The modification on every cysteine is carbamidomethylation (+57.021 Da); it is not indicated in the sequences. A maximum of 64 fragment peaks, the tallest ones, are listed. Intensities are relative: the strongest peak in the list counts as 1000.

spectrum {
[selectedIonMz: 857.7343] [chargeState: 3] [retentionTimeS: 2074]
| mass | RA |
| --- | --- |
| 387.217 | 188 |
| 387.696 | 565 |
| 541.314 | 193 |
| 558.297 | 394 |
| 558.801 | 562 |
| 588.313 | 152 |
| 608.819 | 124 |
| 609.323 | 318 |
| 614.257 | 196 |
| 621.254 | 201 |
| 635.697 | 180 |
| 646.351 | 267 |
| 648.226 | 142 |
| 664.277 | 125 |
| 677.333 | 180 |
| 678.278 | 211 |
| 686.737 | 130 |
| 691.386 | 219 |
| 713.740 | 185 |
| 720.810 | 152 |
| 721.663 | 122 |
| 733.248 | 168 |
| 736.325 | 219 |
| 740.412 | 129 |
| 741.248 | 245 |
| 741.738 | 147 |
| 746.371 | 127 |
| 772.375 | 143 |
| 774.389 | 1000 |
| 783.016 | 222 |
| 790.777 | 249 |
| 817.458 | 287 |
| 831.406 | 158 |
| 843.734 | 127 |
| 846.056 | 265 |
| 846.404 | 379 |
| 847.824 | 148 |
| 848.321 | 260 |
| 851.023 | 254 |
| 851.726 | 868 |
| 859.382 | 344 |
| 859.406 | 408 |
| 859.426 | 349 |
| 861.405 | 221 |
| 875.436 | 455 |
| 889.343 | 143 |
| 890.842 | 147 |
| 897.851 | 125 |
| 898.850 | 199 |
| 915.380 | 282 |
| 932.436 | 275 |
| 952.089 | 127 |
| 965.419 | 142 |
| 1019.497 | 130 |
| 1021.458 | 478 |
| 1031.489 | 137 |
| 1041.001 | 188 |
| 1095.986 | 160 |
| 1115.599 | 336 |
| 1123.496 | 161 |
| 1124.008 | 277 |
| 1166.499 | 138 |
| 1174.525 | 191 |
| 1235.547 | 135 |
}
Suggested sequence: ATSTMEFSHYAETPSNISEEVIK
Match probability: 0.60
Fragment ions: 558.297 (y10²⁺) | 608.819 (y11²⁺) | 621.254 (b6) | 678.278 (b12²⁺) | 817.458 (y7) | 851.726 (precursor-H2O³⁺) | 1031.489 (y18-H2O²⁺) | 1115.599 (y10)

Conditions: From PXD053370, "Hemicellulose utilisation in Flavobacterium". This sample is of Flavobacterium sp. F52 origin. Proteins were digested with trypsin. The instrument in this experiment was Orbitrap Fusion.